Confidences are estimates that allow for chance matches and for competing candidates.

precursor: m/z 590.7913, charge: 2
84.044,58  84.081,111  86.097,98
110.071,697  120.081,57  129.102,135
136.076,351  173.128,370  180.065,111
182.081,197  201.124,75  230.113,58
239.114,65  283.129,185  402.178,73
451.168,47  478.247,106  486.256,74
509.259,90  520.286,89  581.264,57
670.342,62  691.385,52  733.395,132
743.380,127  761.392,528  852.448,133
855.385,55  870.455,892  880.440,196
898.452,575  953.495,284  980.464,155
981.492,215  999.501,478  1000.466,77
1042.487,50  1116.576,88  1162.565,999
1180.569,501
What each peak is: 182.081 y1; 283.129 y2; 980.464 y8; 201.124 b2; 520.286 b4; 761.392 b7; 898.452 b8; 999.501 b9; 402.178 y3-H2O; 743.380 b7-H2O; 880.440 b8-H2O; 981.492 b9-H2O; 173.128 a2; 733.395 a7; 870.455 a8; 1180.569 p; 239.114 internal-HT; 86.097 immonium L/I; 110.071 immonium H; 136.076 immonium Y
Ranked matches: {"SIYRGPSHTY": "99%"}
Theoretical neutral mass: 1179.5673 Da; Error: +0.7 ppm; From protein: Fibronectin type III domain-containing protein 3B (FNDC3B, Q53EP0); Organism: Homo sapiens; Neutral mass: 1179.568 Da; Order taken from the database: S1-I2, Y3-R4, G5-S7

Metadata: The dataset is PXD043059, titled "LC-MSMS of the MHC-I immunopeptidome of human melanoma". Taxon: Homo sapiens. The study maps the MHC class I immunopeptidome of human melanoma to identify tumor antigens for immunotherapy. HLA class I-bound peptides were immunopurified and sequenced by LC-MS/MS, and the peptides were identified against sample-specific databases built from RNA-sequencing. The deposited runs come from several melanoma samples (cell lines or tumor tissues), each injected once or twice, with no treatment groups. Conditions of this sample: extract: MHC class I immunoprecipitated peptides. Data were acquired on peptides that had not been treated with a protease. Instrument used: orbitrap.